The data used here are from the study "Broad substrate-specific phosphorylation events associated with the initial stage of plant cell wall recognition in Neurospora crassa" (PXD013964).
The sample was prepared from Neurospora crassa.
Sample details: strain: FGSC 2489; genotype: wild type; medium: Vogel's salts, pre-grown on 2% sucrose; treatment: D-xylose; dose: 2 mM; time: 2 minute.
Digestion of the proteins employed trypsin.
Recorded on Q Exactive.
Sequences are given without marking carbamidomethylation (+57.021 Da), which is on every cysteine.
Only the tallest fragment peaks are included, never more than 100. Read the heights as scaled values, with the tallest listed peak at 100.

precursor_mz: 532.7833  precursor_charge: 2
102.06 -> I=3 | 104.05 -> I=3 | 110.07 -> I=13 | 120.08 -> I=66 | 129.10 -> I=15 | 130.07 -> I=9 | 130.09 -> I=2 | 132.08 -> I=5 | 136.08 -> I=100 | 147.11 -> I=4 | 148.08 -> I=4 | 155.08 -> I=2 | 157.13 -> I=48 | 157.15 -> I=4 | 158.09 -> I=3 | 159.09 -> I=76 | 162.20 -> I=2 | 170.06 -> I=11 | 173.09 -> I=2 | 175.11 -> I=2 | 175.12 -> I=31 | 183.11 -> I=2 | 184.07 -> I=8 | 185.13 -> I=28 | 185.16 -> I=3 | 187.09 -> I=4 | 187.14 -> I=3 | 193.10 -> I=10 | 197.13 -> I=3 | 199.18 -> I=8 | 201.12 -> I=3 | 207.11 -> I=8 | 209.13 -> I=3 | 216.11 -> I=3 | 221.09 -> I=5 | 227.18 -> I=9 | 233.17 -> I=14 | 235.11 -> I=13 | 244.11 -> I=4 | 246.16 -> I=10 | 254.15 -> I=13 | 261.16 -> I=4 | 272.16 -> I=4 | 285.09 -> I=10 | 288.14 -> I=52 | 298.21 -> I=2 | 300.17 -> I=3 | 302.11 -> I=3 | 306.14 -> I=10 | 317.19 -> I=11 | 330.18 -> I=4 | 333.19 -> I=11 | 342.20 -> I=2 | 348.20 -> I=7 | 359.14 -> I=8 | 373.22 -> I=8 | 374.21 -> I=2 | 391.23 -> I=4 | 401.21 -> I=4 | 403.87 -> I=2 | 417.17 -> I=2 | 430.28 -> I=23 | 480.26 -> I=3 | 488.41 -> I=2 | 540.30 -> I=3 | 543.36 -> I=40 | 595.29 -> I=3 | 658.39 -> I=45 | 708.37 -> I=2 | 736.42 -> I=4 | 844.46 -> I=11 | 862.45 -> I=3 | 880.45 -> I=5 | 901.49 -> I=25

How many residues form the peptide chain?
Peptide length = 9 residues.

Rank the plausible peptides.
YGWDLLAAR [90%]

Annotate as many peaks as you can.
* 136.08 = Y immonium
* 157.13 = internal-LA-CO
* 158.09 = y1-NH3+
* 159.09 = W immonium
* 175.12 = y1+
* 185.13 = internal-LA
* 193.10 = a2+
* 199.18 = internal-LL-CO
* 216.11 = internal-GW-CO
* 221.09 = b2+
* 227.18 = internal-LL
* 244.11 = internal-GW
* 246.16 = y2+
* 298.21 = internal-LLA
* 300.17 = y3-NH3+
* 302.11 = internal-WD
* 317.19 = y3+
* 342.20 = internal-DLL
* 359.14 = internal-GWD
* 430.28 = y4+
* 543.36 = y5+
* 658.39 = y6+
* 844.46 = y7+
* 901.49 = y8+

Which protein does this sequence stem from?
U5 small nuclear ribonucleoprotein component (NCU02572, Q7SHP3), residues 737 to 745.

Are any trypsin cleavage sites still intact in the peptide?
No missed sites.